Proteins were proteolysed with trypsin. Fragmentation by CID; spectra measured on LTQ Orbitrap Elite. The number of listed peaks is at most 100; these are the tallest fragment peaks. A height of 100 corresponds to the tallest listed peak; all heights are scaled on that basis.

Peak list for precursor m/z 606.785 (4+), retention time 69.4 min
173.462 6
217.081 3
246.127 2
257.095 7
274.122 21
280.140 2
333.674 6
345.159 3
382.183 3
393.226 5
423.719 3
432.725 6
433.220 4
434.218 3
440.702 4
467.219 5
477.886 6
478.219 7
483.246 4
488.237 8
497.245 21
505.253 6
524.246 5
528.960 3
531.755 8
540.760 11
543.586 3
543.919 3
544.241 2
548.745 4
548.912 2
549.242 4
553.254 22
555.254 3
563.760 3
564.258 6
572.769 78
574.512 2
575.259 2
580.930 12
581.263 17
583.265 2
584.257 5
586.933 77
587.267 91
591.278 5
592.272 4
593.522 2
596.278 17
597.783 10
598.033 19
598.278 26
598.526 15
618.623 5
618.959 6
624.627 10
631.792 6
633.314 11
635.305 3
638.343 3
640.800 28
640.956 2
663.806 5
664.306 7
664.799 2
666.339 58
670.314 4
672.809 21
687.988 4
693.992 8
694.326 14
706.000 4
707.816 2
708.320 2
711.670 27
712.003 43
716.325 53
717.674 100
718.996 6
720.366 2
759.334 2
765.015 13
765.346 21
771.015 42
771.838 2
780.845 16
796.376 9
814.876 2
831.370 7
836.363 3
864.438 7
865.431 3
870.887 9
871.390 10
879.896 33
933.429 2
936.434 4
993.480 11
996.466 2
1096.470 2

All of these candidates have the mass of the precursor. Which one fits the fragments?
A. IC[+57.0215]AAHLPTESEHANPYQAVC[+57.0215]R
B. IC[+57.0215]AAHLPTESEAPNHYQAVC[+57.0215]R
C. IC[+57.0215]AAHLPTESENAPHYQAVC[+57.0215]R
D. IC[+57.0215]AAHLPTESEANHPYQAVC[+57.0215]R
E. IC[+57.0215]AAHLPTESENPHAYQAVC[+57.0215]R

B
In terms of matched b and y ions, the counts are 30 for A, 36 for B, 32 for C, 33 for D and 30 for E.

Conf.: very strong, 99%
Fragment ions: 434.218 is y3, 505.253 is y4, 633.314 is y5, 796.376 is y6, 933.429 is y7, 467.219 is y7²⁺, 524.246 is y8²⁺, 572.769 is y9²⁺, 382.183 is y9³⁺, 672.809 is y11²⁺, 716.325 is y12²⁺, 477.886 is y12³⁺, 780.845 is y13²⁺, 831.370 is y14²⁺, 879.896 is y15²⁺, 586.933 is y15³⁺, 936.434 is y16²⁺, 624.627 is y16³⁺, 670.314 is y17³⁺, 693.992 is y18³⁺, 717.674 is y19³⁺, 771.015 is y20³⁺, 274.122 is b2, 345.159 is b3, 553.254 is b5, 666.339 is b6, 333.674 is b6²⁺, 864.438 is b8, 432.725 is b8²⁺, 993.480 is b9, 497.245 is b9²⁺, 540.760 is b10²⁺, 640.800 is b12²⁺, 814.876 is b15²⁺, 543.586 is b15³⁺, 664.306 is b18³⁺, 564.258 is y9-NH3²⁺, 663.806 is y11-H2O²⁺, 707.816 is y12-NH3²⁺, 771.838 is y13-H2O²⁺, 870.887 is y15-H2O²⁺, 871.390 is y15-NH3²⁺, 423.719 is b8-H2O²⁺, 531.755 is b10-H2O²⁺, 596.278 is b11-H2O²⁺, 631.792 is b12-H2O²⁺, 246.127 is a2, 638.343 is a6, 217.081 is int(ES), 280.140 is int(AAH), 393.226 is int(AAHL), 478.219 is y12³⁺ iso1, 543.919 is b15³⁺ iso1, 587.267 is y15³⁺ iso1, 694.326 is y18³⁺ iso1, 708.320 is y12-NH3²⁺ iso1